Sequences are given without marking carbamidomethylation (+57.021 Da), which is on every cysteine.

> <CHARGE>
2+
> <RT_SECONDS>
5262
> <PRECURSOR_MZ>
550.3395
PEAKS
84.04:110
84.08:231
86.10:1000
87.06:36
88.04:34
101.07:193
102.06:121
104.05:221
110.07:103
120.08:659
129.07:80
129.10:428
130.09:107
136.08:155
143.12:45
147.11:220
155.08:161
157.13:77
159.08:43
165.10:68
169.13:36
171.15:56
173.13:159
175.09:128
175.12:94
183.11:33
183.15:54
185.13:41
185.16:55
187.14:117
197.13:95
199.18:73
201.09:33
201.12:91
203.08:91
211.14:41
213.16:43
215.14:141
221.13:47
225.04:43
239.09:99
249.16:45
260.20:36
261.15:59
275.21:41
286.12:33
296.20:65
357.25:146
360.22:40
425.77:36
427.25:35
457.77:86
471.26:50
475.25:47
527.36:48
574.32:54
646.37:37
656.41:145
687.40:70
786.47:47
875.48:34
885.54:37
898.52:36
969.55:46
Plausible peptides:
  LTVVLVDVNK (high)
Monoisotopic mass: 1098.6649 Da
Error: -0.4 ppm
Share of listed intensity explained: 42%
Bond coverage: 8 of 9
Observed mass: 1098.664 Da
Residues the ladder does not order: L1-T2
Peaks accounted for: y1 +K (147.11); y2 +N (261.15); y3 +V (360.22); y4 +D (475.25); y5 +V (574.32); y6 +L (687.40); y7 +V (786.47); y8 +V (885.54); b2 +LT (215.14); y1-H2O (129.10); y1-NH3 (130.09); y9-NH3 (969.55); b2-H2O (197.13); b3-H2O (296.20); a2 (187.14); int VLVD (427.25); imm. K-NH3 (84.08); imm. L/I (86.10); imm. N (87.06); imm. D (88.04)

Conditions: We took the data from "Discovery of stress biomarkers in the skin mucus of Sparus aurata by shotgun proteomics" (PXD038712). Sampled organism(s): Sparus aurata. Recorded for this sample: material: skin mucus; treatment: repeated net-handling. Proteins were cut into peptides with trypsin. The data come from Q Exactive.